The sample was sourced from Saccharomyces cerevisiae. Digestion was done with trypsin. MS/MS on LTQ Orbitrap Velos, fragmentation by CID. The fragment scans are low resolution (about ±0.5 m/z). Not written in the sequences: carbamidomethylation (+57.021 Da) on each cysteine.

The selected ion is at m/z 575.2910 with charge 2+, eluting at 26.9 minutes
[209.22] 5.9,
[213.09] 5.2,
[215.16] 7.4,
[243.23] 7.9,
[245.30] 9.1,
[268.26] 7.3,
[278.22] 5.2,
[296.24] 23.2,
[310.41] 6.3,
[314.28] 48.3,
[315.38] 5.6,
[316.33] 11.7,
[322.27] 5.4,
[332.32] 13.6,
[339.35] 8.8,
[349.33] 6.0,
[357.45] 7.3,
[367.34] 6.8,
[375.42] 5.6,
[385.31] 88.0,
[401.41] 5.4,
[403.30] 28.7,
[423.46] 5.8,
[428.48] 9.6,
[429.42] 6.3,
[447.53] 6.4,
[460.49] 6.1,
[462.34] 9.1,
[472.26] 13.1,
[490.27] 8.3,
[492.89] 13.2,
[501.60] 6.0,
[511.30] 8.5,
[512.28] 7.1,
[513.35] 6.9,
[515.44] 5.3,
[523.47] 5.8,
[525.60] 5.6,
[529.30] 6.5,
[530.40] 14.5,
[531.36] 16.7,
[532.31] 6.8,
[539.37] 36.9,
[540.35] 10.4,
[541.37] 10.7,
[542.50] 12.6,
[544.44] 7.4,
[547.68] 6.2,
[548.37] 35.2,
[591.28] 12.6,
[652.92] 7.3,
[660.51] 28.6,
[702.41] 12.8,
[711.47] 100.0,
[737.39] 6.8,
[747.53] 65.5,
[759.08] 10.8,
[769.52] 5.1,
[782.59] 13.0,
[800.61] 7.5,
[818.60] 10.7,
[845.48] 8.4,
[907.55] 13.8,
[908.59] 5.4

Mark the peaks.
375.42,y3
462.34,y4
660.51,y6
747.53,y7
818.60,y8
460.49,y9++
332.32,b3
403.30,b4
490.27,b5
591.28,b6
800.61,y8-H2O
314.28,b3-H2O
385.31,b4-H2O
472.26,b5-H2O

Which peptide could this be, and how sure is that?
[Acetyl]-STTASTPSSLR
How sure: 0.99
Also possible: none

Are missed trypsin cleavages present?
None were missed.

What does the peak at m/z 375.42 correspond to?
The peak at m/z 375.42 is assigned to y3, which represents the last 3 residues (SLR), charge 1+.

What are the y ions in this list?
y3, y4, y6, y7, y8 and y9.